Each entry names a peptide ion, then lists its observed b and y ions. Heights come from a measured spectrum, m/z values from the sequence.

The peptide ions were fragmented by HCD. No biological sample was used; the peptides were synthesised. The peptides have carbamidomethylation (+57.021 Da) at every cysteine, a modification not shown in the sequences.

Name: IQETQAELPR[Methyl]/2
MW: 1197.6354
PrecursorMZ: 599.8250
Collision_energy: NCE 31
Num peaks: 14
189.135 30 y1
242.150 430 b2
286.187 180 y2
371.193 110 b3
399.271 160 y3
414.732 10 y7++
472.240 30 b4
528.314 160 y4
543.283 40 y9++
599.351 350 y5
727.410 240 y6
828.457 470 y7
957.500 999 y8
1085.559 50 y9

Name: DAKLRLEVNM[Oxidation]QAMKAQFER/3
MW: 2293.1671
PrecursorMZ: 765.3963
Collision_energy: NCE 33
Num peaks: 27
175.119 579 y1
187.071 79 b2
304.162 79 y2
389.714 158 y6++
413.743 26 b7++
428.250 53 b4
451.230 184 y3
455.234 105 y7++
463.277 79 b8++
490.753 131 y8++
520.298 210 b9++
554.782 26 y9++
579.289 342 y4
584.352 79 b5
593.816 131 b10++
628.300 79 y10++
650.326 999 y5
657.845 131 b11++
693.364 158 b12++
778.421 710 y6
826.478 289 b7
909.461 631 y7
925.547 210 b8
980.498 526 y8
990.511 79 y16++
1039.589 237 b9
1108.557 158 y9

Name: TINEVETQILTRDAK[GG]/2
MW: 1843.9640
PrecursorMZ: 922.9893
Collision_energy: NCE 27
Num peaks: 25
215.139 170 b2
261.156 420 y1
329.182 210 b3
332.193 190 y2
447.220 130 y3
458.225 450 b4
557.293 240 b5
603.321 200 y4
686.336 130 b6
704.369 549 y5
815.923 440 y13++
817.453 669 y6
915.442 130 b8
930.537 599 y7
1028.526 150 b9
1058.595 370 y8
1141.610 100 b10
1159.643 689 y9
1288.686 999 y10
1387.754 440 y11
1398.759 130 b12
1513.786 130 b13
1516.797 130 y12
1584.823 280 b14
1630.839 160 y13

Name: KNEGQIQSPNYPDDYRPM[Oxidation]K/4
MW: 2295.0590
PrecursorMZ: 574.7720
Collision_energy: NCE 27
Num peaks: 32
147.113 20 y1
243.145 20 b2
279.138 80 b5++
335.680 80 b6++
355.686 210 y5++
372.188 40 b3
391.201 70 y3
399.709 60 b7++
413.200 40 y6++
429.209 30 b4
443.225 130 b8++
471.215 380 y11+++
500.226 90 y12+++
519.240 240 y8++
547.302 20 y4
557.268 719 b5
600.771 150 y9++
657.793 100 y10++
670.352 400 b6
706.319 999 y11++
710.365 120 y5
717.325 10 b18+++
749.835 639 y12++
798.410 130 b7
813.865 70 y13++
825.392 50 y6
870.406 10 y14++
885.442 110 b8
940.419 20 y7
1037.472 380 y8
1200.535 50 y9
1314.578 20 y10

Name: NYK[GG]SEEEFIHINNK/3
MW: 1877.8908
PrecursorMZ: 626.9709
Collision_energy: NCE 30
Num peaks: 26
147.113 160 y1
261.156 180 y2
278.114 110 b2
313.174 210 y5++
369.716 70 y6++
375.199 350 y3
443.251 100 y7++
488.283 360 y4
507.772 90 y8++
520.251 350 b3
572.293 130 y9++
625.342 759 y5
636.815 120 y10++
680.331 999 y11++
736.326 40 b5
738.426 250 y6
801.400 549 y12++
865.369 40 b6
882.931 110 y13++
885.494 210 y7
994.411 60 b7
1014.537 80 y8
1141.480 40 b8
1143.579 80 y9
1272.622 50 y10
1359.654 50 y11

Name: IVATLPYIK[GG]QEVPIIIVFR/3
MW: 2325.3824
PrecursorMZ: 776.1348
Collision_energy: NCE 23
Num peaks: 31
175.119 10 y1
213.160 250 b2
284.197 60 b3
322.187 10 y2
385.245 120 b4
421.256 20 y3
429.284 210 y7++
478.818 20 y8++
498.329 200 b5
534.340 40 y4
621.366 10 b10++
647.424 50 y5
685.888 50 b11++
728.438 40 y11++
735.422 100 b12++
758.445 20 b7
760.508 10 y6
784.980 30 y12++
857.561 589 y7
866.511 20 y13++
871.529 30 b8
915.038 999 y14++
956.629 60 y8
971.580 120 y15++
1022.104 160 y16++
1057.622 739 y17++
1085.672 50 y9
1107.156 40 y18++
1213.730 40 y10
1370.768 20 b11
1469.836 50 b12

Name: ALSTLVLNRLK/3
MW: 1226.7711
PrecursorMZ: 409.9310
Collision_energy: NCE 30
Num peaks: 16
147.113 160 y1
185.128 270 b2
260.197 40 y2
272.160 20 b3
322.216 50 y5++
371.750 160 y6++
416.298 50 y3
428.292 320 y7++
478.816 150 y8++
522.332 549 y9++
530.341 420 y4
578.874 70 y10++
643.425 999 y5
742.493 759 y6
855.577 300 y7
956.625 30 y8

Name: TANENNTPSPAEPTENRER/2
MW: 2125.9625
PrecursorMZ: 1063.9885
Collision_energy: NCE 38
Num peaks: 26
173.092 148 b2
175.119 530 y1
287.135 197 b3
304.162 173 y2
416.178 222 b4
460.263 37 y3
530.221 136 b5
574.306 382 y4
599.794 321 y10++
643.310 49 y11++
644.263 62 b6
691.837 542 y12++
703.348 37 y5
742.360 259 y13++
799.382 123 y14++
856.403 407 y15++
901.449 999 y7
912.411 37 b17++
920.925 49 y16++
977.946 148 y17++
1013.465 234 y18++
1030.491 62 y8
1198.581 160 y10
1226.528 148 b12
1285.613 49 y11
1382.666 222 y12

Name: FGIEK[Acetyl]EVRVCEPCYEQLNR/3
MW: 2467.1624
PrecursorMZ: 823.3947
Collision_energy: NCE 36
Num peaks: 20
175.119 210 y1
205.097 260 b2
318.181 150 b3
402.246 60 y3
501.274 50 b8++
530.305 250 y4
659.347 220 y5
812.372 190 y12++
822.410 350 y6
861.906 490 y13++
926.427 500 y14++
982.441 230 y7
1011.480 699 y15++
1076.001 999 y16++
1079.494 749 y8
1132.544 260 y17++
1161.054 470 y18++
1208.536 40 y9
1368.567 110 y10
1467.635 130 y11

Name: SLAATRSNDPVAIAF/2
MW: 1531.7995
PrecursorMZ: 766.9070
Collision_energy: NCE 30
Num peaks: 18
166.086 689 y1
201.123 150 b2
237.123 360 y2
272.160 120 b3
343.198 70 b4
350.207 50 y3
458.728 130 b9++
507.254 480 b10++
556.788 619 b11++
592.307 659 b12++
648.849 110 b13++
684.367 40 b14++
801.421 50 b8
916.448 699 b9
1013.501 70 b10
1112.569 260 b11
1183.607 999 b12
1296.691 170 b13

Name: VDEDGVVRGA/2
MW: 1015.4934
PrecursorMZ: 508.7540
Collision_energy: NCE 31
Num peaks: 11
215.103 729 b2
303.178 230 y3
344.145 90 b3
402.246 659 y4
459.172 70 b4
501.314 130 y5
516.194 50 b5
558.336 849 y6
673.363 729 y7
802.405 999 y8
917.432 889 y9

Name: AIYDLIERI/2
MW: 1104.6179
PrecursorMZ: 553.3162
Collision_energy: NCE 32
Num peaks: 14
132.102 10 y1
185.128 240 b2
288.203 70 y2
322.211 10 y5++
348.192 20 b3
417.246 180 y3
461.256 10 y7++
463.219 60 b4
530.330 320 y4
576.303 20 b5
643.414 440 y5
758.441 480 y6
921.504 999 y7
1034.588 10 y8